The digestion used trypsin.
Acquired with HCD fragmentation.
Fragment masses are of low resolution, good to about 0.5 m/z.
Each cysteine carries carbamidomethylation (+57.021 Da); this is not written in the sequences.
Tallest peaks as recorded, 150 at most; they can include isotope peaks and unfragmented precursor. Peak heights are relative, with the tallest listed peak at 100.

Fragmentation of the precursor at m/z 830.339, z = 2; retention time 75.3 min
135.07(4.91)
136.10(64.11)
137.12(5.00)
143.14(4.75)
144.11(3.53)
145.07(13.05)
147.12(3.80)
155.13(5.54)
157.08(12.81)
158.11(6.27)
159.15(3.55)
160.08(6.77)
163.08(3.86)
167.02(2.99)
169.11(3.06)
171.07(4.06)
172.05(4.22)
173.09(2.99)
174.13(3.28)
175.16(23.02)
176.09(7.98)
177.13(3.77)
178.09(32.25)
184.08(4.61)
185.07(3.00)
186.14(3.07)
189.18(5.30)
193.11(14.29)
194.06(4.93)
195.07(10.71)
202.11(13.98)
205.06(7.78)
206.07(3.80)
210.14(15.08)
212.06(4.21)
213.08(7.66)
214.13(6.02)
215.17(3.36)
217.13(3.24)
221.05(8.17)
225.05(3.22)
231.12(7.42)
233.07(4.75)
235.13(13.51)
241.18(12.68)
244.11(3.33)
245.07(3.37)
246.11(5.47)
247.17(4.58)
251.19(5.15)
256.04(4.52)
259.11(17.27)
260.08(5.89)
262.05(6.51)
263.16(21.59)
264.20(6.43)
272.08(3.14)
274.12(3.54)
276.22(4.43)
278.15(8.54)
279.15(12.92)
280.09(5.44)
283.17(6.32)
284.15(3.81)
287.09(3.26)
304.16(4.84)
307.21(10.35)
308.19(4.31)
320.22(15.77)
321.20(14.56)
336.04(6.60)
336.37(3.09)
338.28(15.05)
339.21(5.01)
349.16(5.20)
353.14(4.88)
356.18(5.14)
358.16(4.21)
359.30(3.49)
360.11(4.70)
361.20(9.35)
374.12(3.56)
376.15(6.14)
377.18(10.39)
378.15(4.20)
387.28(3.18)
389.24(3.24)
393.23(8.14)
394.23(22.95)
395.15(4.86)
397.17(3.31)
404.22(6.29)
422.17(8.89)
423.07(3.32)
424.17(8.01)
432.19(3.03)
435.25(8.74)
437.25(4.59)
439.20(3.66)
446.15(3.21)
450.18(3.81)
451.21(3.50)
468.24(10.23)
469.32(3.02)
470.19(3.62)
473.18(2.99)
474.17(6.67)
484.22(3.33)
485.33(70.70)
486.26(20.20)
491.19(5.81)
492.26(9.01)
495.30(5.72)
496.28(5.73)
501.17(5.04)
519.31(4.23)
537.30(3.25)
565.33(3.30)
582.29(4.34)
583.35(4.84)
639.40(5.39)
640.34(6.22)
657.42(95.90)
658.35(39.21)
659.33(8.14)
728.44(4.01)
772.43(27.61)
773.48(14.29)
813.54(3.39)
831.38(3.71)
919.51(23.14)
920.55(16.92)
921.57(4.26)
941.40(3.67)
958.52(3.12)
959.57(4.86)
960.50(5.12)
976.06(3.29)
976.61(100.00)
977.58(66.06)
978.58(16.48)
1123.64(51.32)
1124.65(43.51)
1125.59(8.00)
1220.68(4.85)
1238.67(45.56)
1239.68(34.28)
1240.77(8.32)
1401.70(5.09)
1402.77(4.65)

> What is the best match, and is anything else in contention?
SGGGYDFGFDGDFYR
Estimated probability: 99%

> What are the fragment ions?
976.61 -> y8, 657.42 -> y5, 485.33 -> y3, 977.58 -> y8 M+1, 136.10 -> imm. Y, 1123.64 -> y9, 1238.67 -> y10, 1124.65 -> y9 M+1, 658.35 -> y5 M+1, 1239.68 -> y10 M+1, 772.43 -> y6, 919.51 -> y7, 175.16 -> y1, 394.23 -> a5, 486.26 -> y3 M+1, 259.11 -> b4, 920.55 -> y7 M+1, 320.22 -> y2-18, 338.28 -> y2, 773.48 -> y6 M+1, 202.11 -> b3, 145.07 -> b2, 241.18 -> b4-18, 468.24 -> y3-17, 422.17 -> b5, 404.22 -> b5-18, 640.34 -> y5-17, 639.40 -> y5-18, 1401.70 -> y11, 1220.68 -> y10-18, 583.35 -> y4-17, 1402.77 -> y11 M+1, 184.08 -> b3-18, 519.31 -> b6-18, 423.07 -> b5 M+1, 174.13 -> a3, 537.30 -> b6, 958.52 -> y8-18, 469.32 -> y3-17 M+1